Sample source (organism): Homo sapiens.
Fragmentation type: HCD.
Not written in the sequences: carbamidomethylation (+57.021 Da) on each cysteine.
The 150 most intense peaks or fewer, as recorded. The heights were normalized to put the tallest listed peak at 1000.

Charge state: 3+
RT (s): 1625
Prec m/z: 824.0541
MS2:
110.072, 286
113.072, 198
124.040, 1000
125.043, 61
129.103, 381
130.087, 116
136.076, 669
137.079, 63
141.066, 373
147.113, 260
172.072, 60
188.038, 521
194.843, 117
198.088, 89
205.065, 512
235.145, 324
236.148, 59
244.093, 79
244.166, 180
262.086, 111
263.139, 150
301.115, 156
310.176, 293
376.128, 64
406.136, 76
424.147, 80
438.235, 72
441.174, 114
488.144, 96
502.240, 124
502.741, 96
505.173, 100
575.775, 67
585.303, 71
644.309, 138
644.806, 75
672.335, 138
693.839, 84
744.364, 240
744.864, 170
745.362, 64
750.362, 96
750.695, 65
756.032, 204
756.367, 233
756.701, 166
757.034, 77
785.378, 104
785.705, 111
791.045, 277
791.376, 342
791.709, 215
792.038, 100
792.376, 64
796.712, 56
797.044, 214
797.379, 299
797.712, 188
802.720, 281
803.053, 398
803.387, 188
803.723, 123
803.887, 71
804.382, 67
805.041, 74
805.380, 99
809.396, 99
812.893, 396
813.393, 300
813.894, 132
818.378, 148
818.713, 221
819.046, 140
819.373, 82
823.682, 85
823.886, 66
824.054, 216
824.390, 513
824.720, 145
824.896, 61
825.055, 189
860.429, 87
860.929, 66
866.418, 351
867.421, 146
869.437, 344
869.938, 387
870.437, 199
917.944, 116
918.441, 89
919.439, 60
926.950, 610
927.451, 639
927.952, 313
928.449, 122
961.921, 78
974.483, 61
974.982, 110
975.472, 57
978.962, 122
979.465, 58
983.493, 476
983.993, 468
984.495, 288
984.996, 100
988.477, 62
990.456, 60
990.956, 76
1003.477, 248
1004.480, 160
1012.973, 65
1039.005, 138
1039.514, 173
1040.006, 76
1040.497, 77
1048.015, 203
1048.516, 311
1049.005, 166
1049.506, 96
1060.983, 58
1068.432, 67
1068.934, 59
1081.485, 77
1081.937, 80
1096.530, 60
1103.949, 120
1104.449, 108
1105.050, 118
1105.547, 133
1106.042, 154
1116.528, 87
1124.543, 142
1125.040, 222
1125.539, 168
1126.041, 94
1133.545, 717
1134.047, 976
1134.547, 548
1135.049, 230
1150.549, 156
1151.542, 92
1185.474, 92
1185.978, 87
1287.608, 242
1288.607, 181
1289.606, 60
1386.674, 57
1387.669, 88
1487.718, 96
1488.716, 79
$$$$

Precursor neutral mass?
That works out to 2469.140 Da: (m/z − 1.00728) × 3.

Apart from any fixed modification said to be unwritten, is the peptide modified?
Yes. Modification(s): oxidation on M2.

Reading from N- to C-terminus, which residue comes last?
The residue is lysine (K).

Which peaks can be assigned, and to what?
{"147.113": "y1 +K", "310.176": "y2 +Y", "438.235": "y3 +Q", "585.303": "y4 +F", "672.335": "y5 +S", "809.396": "y6 +H", "866.418": "y7 +G", "1003.477": "y8 +H", "502.240": "y8++", "1150.549": "y9 +F", "575.775": "y9++", "1287.608": "y10 +H", "644.309": "y10++", "1386.674": "y11 +V", "693.839": "y11++", "1487.718": "y12 +T", "744.364": "y12++", "812.893": "y13++ +H", "869.437": "y14++ +L", "926.950": "y15++ +D", "983.493": "y16++ +I", "1048.015": "y17++ +E", "1133.545": "y19++ +GN", "756.032": "y19+++", "805.041": "y20+++ +M[+15.9949]", "205.065": "b2 +GM[+15.9949]", "262.086": "b3 +G", "376.128": "b4 +N", "505.173": "b5 +E", "129.103": "y1-H2O", "130.087": "y1-NH3", "860.429": "y14-H2O++", "917.944": "y15-H2O++", "974.483": "y16-H2O++", "974.982": "y16-NH3++", "1039.005": "y17-H2O++", "1096.530": "y18-NH3++", "1124.543": "y19-H2O++", "1125.040": "y19-NH3++", "141.066": "b2-CH4SO", "198.088": "b3-CH4SO", "441.174": "b5-CH4SO", "488.144": "b5-NH3", "802.720": "prec-CH4SO+++", "818.378": "prec-NH3+++", "824.054": "prec+++", "172.072": "int(GN)", "244.093": "int(NE)", "301.115": "int(GNE)", "110.072": "imm. H", "136.076": "imm. Y", "137.079": "imm. Y isotope", "502.741": "y8++ isotope", "644.806": "y10++ isotope", "744.864": "y12++ isotope", "745.362": "y12++ 2nd isotope", "756.367": "y19+++ isotope", "756.701": "y19+++ 2nd isotope", "757.034": "y19+++ 3rd isotope", "803.053": "prec-CH4SO+++ isotope", "803.387": "prec-CH4SO+++ 2nd isotope", "803.723": "prec-CH4SO+++ 3rd isotope", "805.380": "y20+++ isotope", "813.393": "y13++ isotope", "813.894": "y13++ 2nd isotope", "818.713": "prec-NH3+++ isotope", "819.046": "prec-NH3+++ 2nd isotope", "819.373": "prec-NH3+++ 3rd isotope", "824.390": "prec+++ isotope", "824.720": "prec+++ 2nd isotope", "825.055": "prec+++ 3rd isotope", "860.929": "y14-H2O++ isotope", "867.421": "y7 isotope", "869.938": "y14++ isotope", "870.437": "y14++ 2nd isotope", "918.441": "y15-H2O++ isotope", "927.451": "y15++ isotope", "927.952": "y15++ 2nd isotope", "928.449": "y15++ 3rd isotope", "983.993": "y16++ isotope", "984.495": "y16++ 2nd isotope", "984.996": "y16++ 3rd isotope", "1004.480": "y8 isotope", "1039.514": "y17-H2O++ isotope", "1048.516": "y17++ isotope", "1125.539": "y19-NH3++ isotope", "1126.041": "y19-NH3++ 2nd isotope", "1134.047": "y19++ isotope", "1134.547": "y19++ 2nd isotope", "1135.049": "y19++ 3rd isotope", "1288.607": "y10 isotope", "1289.606": "y10 2nd isotope", "1387.669": "y11 isotope", "1488.716": "y12 isotope"}

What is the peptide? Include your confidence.
GM[+15.9949]GNEIDLHTVHFHGHSFQYK [very strong]